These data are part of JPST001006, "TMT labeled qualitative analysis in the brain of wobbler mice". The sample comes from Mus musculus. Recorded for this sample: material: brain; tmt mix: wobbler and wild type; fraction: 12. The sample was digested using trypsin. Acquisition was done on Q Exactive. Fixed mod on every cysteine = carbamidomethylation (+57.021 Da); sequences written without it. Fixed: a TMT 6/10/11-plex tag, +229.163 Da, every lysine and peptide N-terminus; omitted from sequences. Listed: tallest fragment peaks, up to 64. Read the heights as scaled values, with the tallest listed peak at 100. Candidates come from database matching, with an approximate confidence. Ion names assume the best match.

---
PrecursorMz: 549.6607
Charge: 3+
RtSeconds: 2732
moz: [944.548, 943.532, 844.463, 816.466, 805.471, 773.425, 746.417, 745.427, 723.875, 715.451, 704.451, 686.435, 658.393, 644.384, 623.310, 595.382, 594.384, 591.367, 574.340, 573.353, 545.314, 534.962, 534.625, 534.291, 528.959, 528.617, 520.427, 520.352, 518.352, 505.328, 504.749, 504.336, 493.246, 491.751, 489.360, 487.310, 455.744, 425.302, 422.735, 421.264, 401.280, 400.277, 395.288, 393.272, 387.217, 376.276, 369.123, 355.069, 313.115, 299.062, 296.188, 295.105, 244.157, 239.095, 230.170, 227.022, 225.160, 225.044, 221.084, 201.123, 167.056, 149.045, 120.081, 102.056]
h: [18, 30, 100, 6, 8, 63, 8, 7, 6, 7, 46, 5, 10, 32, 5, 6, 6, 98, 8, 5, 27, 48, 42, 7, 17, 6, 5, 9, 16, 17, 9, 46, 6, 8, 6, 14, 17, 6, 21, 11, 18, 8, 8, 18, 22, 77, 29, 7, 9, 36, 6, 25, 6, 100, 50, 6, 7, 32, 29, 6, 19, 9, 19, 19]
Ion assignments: [(376.276, "y1 +K"), (504.336, "y2 +Q"), (591.367, "y3 +S"), (296.188, "y3++"), (704.451, "y4 +L"), (545.314, "b3 +VSE"), (644.384, "b4 +V"), (773.425, "b5 +E"), (844.463, "b6 +A"), (943.532, "b7 +V"), (487.310, "y2-NH3"), (244.157, "y2-NH3++"), (573.353, "y3-H2O"), (574.340, "y3-NH3"), (686.435, "y4-H2O"), (745.427, "a5"), (816.466, "a6"), (201.123, "int. LS"), (102.056, "immonium E"), (230.170, "whole tag")]
Leading candidate: VSEVEAVLSQK 0.99
Modifications: only the fixed ones; Monoisotopic mass: 1645.9656 Da; Precursor mass error: -3.3 ppm; Intensity explained: 47%; Backbone bonds with an ion: 8 of 10; Protein: Citron Rho-interacting kinase (Cit, P49025); Protein's organism: Mus musculus; Stretches of unproven order: V1-E3